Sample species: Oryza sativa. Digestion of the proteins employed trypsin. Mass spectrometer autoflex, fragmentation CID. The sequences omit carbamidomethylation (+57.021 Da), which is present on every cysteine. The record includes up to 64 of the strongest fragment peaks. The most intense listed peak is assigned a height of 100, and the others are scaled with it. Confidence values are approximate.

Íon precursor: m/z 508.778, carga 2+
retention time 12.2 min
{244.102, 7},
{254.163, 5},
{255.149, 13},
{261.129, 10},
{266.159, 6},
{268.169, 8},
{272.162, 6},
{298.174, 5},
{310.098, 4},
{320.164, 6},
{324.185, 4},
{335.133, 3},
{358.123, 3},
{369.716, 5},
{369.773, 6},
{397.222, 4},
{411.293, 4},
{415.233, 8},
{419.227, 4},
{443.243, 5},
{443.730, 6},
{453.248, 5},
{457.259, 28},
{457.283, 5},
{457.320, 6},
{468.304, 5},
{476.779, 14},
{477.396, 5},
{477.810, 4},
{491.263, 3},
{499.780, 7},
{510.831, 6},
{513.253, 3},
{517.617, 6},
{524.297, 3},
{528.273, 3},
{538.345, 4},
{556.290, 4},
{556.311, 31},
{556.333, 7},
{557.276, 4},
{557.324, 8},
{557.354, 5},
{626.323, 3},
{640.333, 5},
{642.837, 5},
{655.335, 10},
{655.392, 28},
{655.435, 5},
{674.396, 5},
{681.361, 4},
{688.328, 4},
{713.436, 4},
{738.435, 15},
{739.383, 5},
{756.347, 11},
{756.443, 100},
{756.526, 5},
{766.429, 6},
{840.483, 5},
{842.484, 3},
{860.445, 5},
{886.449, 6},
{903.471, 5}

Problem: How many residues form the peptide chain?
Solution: It has 9 residues.

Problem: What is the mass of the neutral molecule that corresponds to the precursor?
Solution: 1015.541 Da [(m/z − 1.00728) × 2].

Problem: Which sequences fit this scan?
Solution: LM(+15.99)TVVANPR
Match confidence: confident
Lower-ranked matches: none

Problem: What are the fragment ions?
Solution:
y2-H2O: 254.16
y2-NH3: 255.15
b2: 261.13
y7-H2O++: 369.72
b4-H2O: 443.24
y8-NH3++: 443.73
y4: 457.26
prec-H2O++: 499.78
y5: 556.31
y6: 655.39
y7-H2O: 738.44
y7: 756.44
y8-NH3: 886.45
y8: 903.47

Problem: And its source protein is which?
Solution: 40S ribosomal protein S18 (OsJ_12934, A3ANK5), residues 85 to 93 (other genes whose proteins hold it: 2).

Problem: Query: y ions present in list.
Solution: y4, y5, y6, y7 and y8.